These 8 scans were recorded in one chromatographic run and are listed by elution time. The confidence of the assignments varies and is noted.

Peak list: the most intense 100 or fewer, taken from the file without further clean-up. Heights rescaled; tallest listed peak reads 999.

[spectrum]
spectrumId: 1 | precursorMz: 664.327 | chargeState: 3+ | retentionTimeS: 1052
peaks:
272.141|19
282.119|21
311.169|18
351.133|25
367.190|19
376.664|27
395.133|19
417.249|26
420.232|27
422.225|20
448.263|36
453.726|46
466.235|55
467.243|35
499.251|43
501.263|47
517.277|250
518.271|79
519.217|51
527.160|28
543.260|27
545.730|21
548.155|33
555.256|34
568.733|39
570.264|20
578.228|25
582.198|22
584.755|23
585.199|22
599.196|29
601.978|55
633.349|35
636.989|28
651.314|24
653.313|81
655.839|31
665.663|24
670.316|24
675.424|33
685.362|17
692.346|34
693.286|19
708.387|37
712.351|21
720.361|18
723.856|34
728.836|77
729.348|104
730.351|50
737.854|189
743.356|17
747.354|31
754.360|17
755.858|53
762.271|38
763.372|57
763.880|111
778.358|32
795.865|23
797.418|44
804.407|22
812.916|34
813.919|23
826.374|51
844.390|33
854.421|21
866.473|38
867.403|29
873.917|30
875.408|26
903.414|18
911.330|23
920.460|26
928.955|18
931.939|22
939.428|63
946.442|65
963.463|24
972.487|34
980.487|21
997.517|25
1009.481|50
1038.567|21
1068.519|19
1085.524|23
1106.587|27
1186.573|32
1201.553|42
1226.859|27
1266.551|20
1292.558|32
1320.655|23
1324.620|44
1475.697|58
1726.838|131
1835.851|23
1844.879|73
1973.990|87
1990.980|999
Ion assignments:
- y3, 420.232
- y4, 517.277
- y6, 729.348
- y10, 1085.524
- y11, 1186.573
- y14^2+, 763.372
- y15^2+, 812.916
- b4, 466.235
- b8^2+, 453.726
- b9, 963.463
- b14^2+, 737.854
- b17, 1844.879
- y7-NH3, 826.374
- y10-NH3, 1068.519
- y14-H2O^2+, 754.360
- y15-NH3^2+, 804.407
- y16-H2O^2+, 854.421
- b9-NH3, 946.442
- b14-H2O^2+, 728.836
- parent, 1990.980
- b4 isotope, 467.243
- y6 isotope, 730.351
Shortlist:
* HQTVPQNTGGKNPDPW[Oxidation]AK [30%]

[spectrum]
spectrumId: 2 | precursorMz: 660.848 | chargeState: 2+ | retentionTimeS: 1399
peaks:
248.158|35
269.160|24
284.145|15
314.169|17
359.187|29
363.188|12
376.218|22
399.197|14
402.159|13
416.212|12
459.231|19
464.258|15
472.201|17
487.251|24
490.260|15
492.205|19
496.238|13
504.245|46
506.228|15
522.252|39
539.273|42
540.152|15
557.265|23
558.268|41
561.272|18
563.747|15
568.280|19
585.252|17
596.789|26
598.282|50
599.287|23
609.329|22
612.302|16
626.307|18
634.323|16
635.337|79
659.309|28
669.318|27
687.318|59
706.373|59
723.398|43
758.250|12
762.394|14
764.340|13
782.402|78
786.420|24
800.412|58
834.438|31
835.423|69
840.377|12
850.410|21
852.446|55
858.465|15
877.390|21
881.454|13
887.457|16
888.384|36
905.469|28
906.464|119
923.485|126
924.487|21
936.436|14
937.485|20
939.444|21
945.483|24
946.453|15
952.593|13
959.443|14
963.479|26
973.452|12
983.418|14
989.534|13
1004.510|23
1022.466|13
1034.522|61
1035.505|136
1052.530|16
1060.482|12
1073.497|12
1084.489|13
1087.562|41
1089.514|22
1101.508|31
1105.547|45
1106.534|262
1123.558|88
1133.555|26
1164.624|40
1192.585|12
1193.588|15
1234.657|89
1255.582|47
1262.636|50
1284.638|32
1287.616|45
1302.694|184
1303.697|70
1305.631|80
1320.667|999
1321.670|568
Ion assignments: none
Shortlist: no peptide assigned

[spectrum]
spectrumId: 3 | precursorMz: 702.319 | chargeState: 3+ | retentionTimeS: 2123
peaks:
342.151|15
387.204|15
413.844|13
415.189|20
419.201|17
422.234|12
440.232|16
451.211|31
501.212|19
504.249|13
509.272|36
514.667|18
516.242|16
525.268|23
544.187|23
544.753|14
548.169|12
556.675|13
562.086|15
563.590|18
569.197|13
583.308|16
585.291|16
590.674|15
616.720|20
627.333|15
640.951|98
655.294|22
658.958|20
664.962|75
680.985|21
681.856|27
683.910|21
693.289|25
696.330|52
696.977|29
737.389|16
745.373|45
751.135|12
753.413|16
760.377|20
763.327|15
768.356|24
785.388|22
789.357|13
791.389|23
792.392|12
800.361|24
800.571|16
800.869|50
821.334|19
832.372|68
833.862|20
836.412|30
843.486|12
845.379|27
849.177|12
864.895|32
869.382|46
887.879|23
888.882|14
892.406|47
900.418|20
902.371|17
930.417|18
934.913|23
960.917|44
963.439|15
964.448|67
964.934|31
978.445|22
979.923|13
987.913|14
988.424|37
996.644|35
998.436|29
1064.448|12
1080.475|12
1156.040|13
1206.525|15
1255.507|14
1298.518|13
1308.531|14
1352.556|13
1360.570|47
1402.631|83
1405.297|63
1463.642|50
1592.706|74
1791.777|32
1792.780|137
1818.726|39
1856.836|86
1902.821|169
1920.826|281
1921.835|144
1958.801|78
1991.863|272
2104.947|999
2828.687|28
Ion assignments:
- y3, 422.234
- y4, 509.272
- y6, 737.389
- y7, 900.418
- y11, 1463.642
- y12, 1592.706
- y13^2+, 832.372
- y14, 1791.777
- y15, 1920.826
- y15^2+, 960.917
- y15^3+, 640.951
- y16, 1991.863
- b16^2+, 979.923
- y7-CH4SO, 836.412
- y14-NH3^2+, 887.879
- y15-CH4SO, 1856.836
- y15-H2O, 1902.821
- y16-NH3^2+, 987.913
- b14-NH3^2+, 833.862
- parent-CH4SO^3+, 680.985
- parent-H2O^3+, 696.330
- parent, 2104.947
- y15 isotope, 1921.835
Shortlist:
* LAEQAERYDEM[Dioxidation]VESM[Oxidation]KK [90%]
PTMs: dioxidation on M11 and oxidation on M15
Chemical formula: C86H141N23O34S2

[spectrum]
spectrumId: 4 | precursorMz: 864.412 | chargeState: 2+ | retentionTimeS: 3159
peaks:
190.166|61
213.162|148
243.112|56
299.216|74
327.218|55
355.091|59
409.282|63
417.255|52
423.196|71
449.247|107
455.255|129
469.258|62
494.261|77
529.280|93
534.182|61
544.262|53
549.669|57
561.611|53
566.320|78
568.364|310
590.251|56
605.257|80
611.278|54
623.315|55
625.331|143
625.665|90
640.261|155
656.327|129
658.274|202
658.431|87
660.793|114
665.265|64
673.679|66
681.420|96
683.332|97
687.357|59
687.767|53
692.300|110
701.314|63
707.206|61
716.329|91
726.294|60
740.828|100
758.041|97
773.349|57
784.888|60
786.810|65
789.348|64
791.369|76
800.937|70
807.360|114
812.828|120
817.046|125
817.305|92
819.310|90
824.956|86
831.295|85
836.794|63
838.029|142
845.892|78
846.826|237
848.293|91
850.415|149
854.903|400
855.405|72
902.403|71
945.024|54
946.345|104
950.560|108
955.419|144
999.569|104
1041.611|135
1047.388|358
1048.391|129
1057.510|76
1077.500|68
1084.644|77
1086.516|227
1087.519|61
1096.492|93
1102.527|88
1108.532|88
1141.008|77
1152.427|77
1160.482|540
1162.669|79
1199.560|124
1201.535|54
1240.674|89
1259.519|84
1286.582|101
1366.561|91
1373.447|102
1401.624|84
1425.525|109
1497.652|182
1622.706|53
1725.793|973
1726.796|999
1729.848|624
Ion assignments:
- y7, 817.305
- y8, 946.345
- y9, 1047.388
- y10, 1160.482
- y12, 1401.624
- y12^2+, 701.314
- b2, 213.162
- b4, 455.255
- b6, 681.420
- y12-H2O^2+, 692.300
- y13-H2O, 1497.652
- y9 isotope, 1048.391
Shortlist:
* VINQILTEM[Oxidation]DGM[Dioxidation]STK [85%]
PTMs: oxidation on M9 and dioxidation on M12
Chemical formula: C70H122N18O28S2

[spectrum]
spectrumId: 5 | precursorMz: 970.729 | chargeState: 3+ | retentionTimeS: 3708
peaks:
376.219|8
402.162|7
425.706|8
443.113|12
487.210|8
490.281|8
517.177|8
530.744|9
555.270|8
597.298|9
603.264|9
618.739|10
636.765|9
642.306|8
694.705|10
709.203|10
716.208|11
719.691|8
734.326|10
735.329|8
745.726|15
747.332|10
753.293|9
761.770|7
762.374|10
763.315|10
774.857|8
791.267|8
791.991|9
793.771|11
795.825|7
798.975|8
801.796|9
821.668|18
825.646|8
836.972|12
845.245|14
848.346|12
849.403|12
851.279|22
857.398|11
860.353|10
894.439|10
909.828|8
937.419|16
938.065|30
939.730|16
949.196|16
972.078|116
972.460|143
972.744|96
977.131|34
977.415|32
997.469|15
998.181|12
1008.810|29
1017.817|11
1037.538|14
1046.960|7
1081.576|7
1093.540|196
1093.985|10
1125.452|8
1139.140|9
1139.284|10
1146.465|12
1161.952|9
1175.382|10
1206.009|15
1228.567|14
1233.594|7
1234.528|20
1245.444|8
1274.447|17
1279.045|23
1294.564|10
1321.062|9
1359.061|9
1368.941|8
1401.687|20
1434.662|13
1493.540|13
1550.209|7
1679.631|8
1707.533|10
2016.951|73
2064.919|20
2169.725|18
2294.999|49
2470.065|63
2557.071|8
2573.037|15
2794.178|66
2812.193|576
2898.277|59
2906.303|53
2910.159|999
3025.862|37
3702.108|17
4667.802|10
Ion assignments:
- y6, 762.374
- y7, 849.403
- y9, 1093.540
- y20^2+, 1206.009
- y21^2+, 1234.528
- b4, 443.113
- b7, 716.208
- b8, 845.245
- b5-H3PO4, 402.162
- b6-H3PO4, 517.177
- parent-H3PO4^3+, 938.065
- parent, 2910.159
Shortlist:
* S[Phospho]STSGDTEEEEEEEVVPFSSDEQKR [45%]
* SS[Phospho]TSGDTEEEEEEEVVPFSSDEQKR [25%]
* SSTS[Phospho]GDTEEEEEEEVVPFSSDEQKR [10%]
* SST[Phospho]SGDTEEEEEEEVVPFSSDEQKR [5%]
The peaks do not settle the modification site.

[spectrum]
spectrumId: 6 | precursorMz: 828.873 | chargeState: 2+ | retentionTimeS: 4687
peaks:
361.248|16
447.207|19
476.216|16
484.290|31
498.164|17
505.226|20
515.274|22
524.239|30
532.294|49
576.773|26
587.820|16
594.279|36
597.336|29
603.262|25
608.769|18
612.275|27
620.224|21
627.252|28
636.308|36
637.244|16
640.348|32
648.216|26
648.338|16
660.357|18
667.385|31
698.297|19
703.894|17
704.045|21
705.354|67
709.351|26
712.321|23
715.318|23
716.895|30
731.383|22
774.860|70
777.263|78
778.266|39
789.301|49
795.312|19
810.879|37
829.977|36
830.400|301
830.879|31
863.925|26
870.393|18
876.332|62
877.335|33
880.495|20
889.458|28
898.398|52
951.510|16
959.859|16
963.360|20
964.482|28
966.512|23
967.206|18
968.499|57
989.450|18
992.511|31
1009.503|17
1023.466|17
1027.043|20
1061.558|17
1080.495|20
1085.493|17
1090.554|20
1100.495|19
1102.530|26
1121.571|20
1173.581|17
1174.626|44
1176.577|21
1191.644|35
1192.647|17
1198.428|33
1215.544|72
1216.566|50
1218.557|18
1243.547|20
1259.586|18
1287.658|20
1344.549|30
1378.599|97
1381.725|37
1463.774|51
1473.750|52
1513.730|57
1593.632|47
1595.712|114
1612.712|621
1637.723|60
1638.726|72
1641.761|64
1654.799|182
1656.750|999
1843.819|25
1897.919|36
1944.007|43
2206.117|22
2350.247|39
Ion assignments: none
Shortlist: no confident match

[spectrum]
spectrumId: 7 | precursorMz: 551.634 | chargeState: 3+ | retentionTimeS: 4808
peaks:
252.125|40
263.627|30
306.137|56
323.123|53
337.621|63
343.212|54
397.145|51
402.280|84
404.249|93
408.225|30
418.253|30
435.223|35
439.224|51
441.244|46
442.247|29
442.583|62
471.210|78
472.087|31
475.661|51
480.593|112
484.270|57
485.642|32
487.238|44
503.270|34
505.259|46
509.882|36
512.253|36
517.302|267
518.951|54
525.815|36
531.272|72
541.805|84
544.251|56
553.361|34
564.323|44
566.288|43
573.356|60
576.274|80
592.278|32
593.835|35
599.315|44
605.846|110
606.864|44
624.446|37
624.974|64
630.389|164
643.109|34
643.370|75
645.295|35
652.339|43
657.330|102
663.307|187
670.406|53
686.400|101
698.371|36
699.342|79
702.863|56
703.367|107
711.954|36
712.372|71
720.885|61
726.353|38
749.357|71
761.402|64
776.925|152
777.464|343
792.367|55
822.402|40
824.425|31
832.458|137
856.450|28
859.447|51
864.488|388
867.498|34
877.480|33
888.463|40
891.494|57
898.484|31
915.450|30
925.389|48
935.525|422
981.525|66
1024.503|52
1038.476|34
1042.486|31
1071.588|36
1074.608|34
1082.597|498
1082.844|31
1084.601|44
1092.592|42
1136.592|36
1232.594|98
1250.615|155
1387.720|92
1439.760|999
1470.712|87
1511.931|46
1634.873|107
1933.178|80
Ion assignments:
- y3, 402.280
- y4, 517.302
- y5, 630.389
- y6, 777.464
- y7, 864.488
- y8, 935.525
- y9, 1082.597
- y9^2+, 541.805
- y10^2+, 605.846
- y12^2+, 720.885
- b9^2+, 512.253
- b10, 1136.592
- y12-NH3^2+, 712.372
Shortlist:
* VLN[Deamidated]DKFASFIDKVR [65%]
* VLNDKFASFIDKVR selected as M+1 [15%]
The extra dalton could be deamidation or an isotope peak.

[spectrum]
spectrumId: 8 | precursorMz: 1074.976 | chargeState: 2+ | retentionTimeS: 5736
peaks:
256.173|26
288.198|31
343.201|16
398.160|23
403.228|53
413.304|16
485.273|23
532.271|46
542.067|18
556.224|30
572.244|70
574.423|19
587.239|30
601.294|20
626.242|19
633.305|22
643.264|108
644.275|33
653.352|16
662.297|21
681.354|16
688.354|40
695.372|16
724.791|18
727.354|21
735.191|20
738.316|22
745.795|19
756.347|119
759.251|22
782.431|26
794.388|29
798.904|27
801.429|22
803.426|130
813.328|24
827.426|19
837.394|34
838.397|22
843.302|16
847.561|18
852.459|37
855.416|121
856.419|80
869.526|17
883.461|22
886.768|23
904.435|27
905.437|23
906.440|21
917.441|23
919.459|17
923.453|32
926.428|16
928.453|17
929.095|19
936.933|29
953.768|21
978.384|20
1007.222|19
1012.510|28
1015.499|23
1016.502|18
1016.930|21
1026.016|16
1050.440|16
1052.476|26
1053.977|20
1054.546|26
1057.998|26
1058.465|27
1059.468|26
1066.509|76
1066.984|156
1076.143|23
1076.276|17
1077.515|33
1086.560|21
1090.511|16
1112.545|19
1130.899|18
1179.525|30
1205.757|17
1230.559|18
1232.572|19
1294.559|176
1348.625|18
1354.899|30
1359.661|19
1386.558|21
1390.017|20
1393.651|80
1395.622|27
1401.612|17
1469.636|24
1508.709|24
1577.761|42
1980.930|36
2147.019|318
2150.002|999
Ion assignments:
- y2, 288.198
- y3, 403.228
- y4, 532.271
- y6, 688.354
- y8, 917.441
- y10, 1179.525
- y11, 1294.559
- y12, 1393.651
- y14, 1577.761
- b6, 643.264
- b7, 756.347
- b8, 855.416
- b6-NH3, 626.242
- b8-H2O, 837.394
- a8, 827.426
- b8-H2O isotope, 838.397
- b8 isotope, 856.419
Shortlist:
* DQQEAALVDM[Dioxidation]VNDGVEDLR [90%]
PTMs: dioxidation on M10
Chemical formula: C86H141N25O37S

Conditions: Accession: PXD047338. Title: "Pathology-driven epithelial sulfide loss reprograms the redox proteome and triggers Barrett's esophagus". Sample organism: Homo sapiens. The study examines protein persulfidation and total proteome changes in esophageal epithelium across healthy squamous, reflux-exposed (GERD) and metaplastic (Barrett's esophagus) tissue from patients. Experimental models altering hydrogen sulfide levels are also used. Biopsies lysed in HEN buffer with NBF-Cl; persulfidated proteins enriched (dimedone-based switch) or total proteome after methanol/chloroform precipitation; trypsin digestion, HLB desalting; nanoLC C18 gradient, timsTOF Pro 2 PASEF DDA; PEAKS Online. Recorded for this sample: material: esophageal biopsy. Proteolytic enzyme: trypsin. Acquisition was done on timsTOF Pro 2.